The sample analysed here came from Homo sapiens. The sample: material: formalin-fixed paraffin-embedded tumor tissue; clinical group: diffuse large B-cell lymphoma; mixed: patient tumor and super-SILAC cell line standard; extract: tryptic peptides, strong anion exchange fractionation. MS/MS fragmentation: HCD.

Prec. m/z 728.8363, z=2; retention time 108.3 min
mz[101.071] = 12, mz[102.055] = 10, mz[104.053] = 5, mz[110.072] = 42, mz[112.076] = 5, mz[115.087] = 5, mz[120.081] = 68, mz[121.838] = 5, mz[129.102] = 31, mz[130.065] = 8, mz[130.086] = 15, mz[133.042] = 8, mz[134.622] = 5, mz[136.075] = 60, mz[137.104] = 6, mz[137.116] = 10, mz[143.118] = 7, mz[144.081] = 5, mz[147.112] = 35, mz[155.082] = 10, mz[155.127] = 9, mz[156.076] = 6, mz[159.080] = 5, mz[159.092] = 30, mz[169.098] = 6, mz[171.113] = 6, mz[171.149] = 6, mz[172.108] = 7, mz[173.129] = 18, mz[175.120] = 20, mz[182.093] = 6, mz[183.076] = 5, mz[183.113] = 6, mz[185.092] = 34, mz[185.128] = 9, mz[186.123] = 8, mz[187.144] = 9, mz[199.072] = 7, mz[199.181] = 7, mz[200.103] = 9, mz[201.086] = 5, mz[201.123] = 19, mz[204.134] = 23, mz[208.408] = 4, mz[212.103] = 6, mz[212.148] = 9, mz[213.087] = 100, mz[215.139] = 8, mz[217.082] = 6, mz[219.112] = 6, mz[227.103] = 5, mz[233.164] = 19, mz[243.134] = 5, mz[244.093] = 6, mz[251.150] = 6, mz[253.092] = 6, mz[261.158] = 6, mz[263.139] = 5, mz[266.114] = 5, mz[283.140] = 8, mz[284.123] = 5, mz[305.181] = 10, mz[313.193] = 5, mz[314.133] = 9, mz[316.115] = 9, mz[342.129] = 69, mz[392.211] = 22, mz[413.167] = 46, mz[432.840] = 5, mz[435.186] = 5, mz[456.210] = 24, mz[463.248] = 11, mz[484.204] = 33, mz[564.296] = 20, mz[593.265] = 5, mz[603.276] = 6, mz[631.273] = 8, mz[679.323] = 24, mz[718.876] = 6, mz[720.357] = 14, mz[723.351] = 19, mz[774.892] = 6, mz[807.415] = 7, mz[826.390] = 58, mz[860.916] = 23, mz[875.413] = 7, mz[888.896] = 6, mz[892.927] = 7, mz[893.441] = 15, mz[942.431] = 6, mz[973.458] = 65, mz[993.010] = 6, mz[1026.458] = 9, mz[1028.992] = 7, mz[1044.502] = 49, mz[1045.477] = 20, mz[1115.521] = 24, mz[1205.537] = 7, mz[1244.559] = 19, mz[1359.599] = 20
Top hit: PDEAAFFDTASTGK
Chance of being right: 99%
Calculated mass: 1455.6518 Da
Mass error: +4.3 ppm
Bonds covered: 13 of 13
Protein match: Fibrinogen alpha chain (FGA, P02671)
Residues: 514-527
Observed mass: 1455.658 Da
Explained peaks:
* 147.112 = y1
* 204.134 = y2
* 305.181 = y3
* 392.211 = y4
* 463.248 = y5
* 564.296 = y6
* 679.323 = y7
* 826.390 = y8
* 973.458 = y9
* 1044.502 = y10
* 1115.521 = y11
* 1244.559 = y12
* 1359.599 = y13
* 213.087 = b2
* 342.129 = b3
* 413.167 = b4
* 484.204 = b5
* 631.273 = b6
* 129.102 = y1-H2O
* 130.086 = y1-NH3
* 186.123 = y2-H2O
* 185.092 = a2
* 314.133 = a3
* 456.210 = a5
* 603.276 = a6
* 183.076 = EA-H2O internal
* 199.072 = DT-H2O internal
* 201.086 = EA internal
* 217.082 = DT internal
* 219.112 = AF internal
* 316.115 = DEA internal
* 435.186 = FDTA internal
* 102.055 = imm E
* 120.081 = imm F